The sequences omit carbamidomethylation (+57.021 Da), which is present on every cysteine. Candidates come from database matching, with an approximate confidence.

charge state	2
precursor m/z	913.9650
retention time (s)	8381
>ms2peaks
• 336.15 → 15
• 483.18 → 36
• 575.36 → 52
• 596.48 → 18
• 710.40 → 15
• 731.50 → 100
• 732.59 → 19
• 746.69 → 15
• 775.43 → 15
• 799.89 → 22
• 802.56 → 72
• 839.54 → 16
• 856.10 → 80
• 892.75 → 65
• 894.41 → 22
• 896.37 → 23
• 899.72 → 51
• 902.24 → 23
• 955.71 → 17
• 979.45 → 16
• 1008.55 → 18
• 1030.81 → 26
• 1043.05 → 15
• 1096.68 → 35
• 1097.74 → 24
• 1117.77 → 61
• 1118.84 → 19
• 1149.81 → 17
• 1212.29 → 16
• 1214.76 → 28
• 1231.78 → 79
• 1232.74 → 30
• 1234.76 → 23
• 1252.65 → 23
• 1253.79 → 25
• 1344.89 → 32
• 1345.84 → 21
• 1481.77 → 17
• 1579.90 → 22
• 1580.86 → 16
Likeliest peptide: DYGFLNSDLAGVDLVTK, 99%
Formula: C82H127N19O28
Theoretical neutral mass: 1825.9098 Da
Precursor error: +3.1 ppm
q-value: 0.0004
Residues the ladder does not order: D1-G3, D8-L9, G11-V12, D13-V15, T16-K17
Matched peaks: y5+ (575.36), y7+ (731.50), y8+ (802.56), y10+ (1030.81), y11+ (1117.77), y12+ (1231.78), y13+ (1344.89), y14++ (746.69), b3+ (336.15), b4+ (483.18), b5+ (596.48), b6+ (710.40), b10+ (1096.68), b12+ (1252.65), b15+ (1579.90), y12-NH3+ (1214.76), b8-H2O+ (894.41), b9-NH3+ (1008.55), b12-H2O+ (1234.76), y7+ iso1 (732.59), b10+ iso1 (1097.74), y11+ iso1 (1118.84), y12+ iso1 (1232.74), y13+ iso1 (1345.84), b15+ iso1 (1580.86)

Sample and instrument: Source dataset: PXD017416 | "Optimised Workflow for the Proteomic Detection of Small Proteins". The biological source of the sample is Bacillus subtilis subsp. subtilis str. 168. Sample details: strain: 168 trp+; material: cells; extract: Lys-C digest; method: LTQ Orbitrap Elite, CID. The data were collected using CID fragmentation. Fragment masses are of low resolution, good to about 0.5 m/z.